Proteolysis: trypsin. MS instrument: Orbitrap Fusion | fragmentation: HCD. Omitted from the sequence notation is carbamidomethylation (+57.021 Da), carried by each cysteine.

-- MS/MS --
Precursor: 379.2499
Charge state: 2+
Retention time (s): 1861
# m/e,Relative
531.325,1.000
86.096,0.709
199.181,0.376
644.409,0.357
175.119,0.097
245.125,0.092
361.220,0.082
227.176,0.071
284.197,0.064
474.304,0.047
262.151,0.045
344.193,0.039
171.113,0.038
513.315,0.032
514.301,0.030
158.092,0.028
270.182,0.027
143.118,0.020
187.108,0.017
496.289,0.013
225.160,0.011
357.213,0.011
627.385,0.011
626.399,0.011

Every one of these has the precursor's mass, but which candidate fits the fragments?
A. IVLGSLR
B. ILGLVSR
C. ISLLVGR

B fits best. The number of matched b and y ions is 2 for A, 8 for B and 2 for C.

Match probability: 0.99
Explained peaks: immonium L/I at 86.096; int(LG-28) at 143.118; y_1-17 at 158.092; int(LG) at 171.113; y_1 at 175.119; int(VS) at 187.108; a_2 at 199.181; b_2 at 227.176; y_2-17 at 245.125; y_2 at 262.151; int(GLV) at 270.182; b_3 at 284.197; y_3-17 at 344.193; int(GLVS) at 357.213; y_3 at 361.220; y_4 at 474.304; y_5-18 at 513.315; y_5-17 at 514.301; y_5 at 531.325; y_6-18 at 626.399; y_6-17 at 627.385; y_6 at 644.409